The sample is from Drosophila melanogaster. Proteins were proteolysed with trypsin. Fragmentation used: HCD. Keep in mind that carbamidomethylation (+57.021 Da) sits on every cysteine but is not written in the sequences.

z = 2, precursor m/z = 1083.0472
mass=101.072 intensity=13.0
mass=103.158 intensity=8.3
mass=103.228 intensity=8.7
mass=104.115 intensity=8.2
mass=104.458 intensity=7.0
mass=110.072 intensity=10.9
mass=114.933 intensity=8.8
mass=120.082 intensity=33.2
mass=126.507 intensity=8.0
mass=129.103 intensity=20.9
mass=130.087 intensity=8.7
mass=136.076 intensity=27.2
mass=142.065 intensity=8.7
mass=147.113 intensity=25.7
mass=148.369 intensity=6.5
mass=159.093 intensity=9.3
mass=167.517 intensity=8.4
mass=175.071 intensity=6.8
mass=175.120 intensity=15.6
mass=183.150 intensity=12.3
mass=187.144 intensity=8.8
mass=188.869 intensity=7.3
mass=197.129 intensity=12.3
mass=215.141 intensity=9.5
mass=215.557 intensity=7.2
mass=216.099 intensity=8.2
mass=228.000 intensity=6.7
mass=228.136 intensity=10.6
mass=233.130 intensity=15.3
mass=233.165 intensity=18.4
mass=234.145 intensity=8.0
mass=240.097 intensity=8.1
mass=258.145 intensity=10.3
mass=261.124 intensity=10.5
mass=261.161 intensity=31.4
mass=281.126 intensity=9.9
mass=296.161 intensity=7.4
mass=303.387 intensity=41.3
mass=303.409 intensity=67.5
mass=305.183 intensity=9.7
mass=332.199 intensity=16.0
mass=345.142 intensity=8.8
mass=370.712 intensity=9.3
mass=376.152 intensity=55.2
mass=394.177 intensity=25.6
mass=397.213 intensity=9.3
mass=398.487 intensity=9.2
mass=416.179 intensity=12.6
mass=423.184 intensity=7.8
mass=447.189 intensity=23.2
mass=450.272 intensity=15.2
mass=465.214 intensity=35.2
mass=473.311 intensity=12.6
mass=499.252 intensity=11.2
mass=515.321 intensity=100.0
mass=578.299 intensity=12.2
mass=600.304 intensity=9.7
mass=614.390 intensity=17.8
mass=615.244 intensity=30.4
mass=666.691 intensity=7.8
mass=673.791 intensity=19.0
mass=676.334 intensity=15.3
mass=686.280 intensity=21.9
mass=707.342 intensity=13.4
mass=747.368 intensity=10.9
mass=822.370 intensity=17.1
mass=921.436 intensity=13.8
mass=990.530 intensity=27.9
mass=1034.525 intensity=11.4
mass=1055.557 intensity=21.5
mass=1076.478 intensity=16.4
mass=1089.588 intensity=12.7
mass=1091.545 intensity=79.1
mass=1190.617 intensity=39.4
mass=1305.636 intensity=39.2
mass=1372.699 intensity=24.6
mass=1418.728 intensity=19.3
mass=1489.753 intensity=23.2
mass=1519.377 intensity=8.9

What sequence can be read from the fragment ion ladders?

Precursor m/z = 1083.0472, charge = 2+, neutral mass = 2164.080 Da.

y series from the C-terminal end, starting value H2O + H+ (19.018):
y1 147.113: +128.095 = K
y2 234.145: +87.032 = S
y3 394.177: +160.032 = C(+57.02)
y4 465.214: +71.037 = A
y5 578.299: +113.085 = L/I
y6 707.342: +129.043 = E
y7 822.370: +115.028 = D
y8 921.436: +99.066 = V
y9 1034.525: +113.089 = L/I
y10 1091.545: +57.020 = G
y11 1190.617: +99.072 = V
y12 1305.636: +115.019 = D
y13 1418.728: +113.092 = L/I
y14 1489.753: +71.025 = A
Final y -> MH+: 675.33 = a gap (residues unknown)

The b series goes from the N-terminus, and its starting value is a proton (1.007):
b2 261.161: +260.154 = a gap that fits F + L/I (order open)
b3 332.199: +71.038 = A
b(n) 676.334: +344.135 = a gap (residues unknown)
b(n) 747.368: +71.034 = A

From these steps alone: (260.154 Da)A(344.135 Da)ALDVGLVDELACSK. L = Leu or Ile.

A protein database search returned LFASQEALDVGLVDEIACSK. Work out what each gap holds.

The gap of 260.154 is LF, calculated 260.152.
The gap of 344.135 is SQE, calculated 344.133.
Its calculated mass is 2164.072 Da, and the precursor gives 2164.080.

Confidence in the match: near certain
Assigned peaks: 147.11 y1, 234.15 y2, 394.18 y3, 465.21 y4, 578.30 y5, 707.34 y6, 822.37 y7, 921.44 y8, 1034.53 y9, 1091.55 y10, 1190.62 y11, 1305.64 y12, 1418.73 y13, 1489.75 y14, 261.16 b2, 332.20 b3, 676.33 b6, 747.37 b7, 129.10 y1-H2O, 130.09 y1-NH3, 233.17 a2, 345.14 int(SQE), 416.18 int(ASQE), 101.07 imm. Q, 120.08 imm. F